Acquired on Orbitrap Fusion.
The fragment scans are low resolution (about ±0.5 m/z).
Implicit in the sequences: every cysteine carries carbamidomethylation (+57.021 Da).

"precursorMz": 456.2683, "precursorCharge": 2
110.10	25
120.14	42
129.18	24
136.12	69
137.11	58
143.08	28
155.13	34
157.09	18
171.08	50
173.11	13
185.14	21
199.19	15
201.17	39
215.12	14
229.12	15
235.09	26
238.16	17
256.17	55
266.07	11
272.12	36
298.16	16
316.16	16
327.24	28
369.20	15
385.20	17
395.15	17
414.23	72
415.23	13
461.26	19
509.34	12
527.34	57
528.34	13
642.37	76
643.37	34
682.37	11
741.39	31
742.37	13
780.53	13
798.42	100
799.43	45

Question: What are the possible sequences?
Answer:
- LGVDISATK[+8.0142]	0.99

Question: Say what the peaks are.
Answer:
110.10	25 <?>
120.14	42 <?>
129.18	24 <?>
136.12	69 <?>
137.11	58 <?>
143.08	28 <a2>
155.13	34 <y1>
157.09	18 <?>
171.08	50 <b2>
173.11	13 <?>
185.14	21 <?>
199.19	15 <?>
201.17	39 <?>
215.12	14 <?>
229.12	15 <?>
235.09	26 <?>
238.16	17 <y2-H2O>
256.17	55 <y2>
266.07	11 <?>
272.12	36 <?>
298.16	16 <?>
316.16	16 <?>
327.24	28 <y3>
369.20	15 <?>
385.20	17 <b4>
395.15	17 <?>
414.23	72 <y4>
415.23	13 <y4 M+1>
461.26	19 <?>
509.34	12 <y5-H2O>
527.34	57 <y5>
528.34	13 <y5 M+1>
642.37	76 <y6>
643.37	34 <y6 M+1>
682.37	11 <?>
741.39	31 <y7>
742.37	13 <y7 M+1>
780.53	13 <?>
798.42	100 <y8>
799.43	45 <y8 M+1>

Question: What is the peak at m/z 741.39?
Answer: m/z 741.39 represents y7, namely the last 7 residues (VDISATK), charge 1+.

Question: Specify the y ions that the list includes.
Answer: y1, y2, y3, y4, y5, y6, y7 and y8.

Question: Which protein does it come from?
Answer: Phenylalanine--tRNA ligase beta subunit (FARSB, Q9NSD9), residues 427 to 435.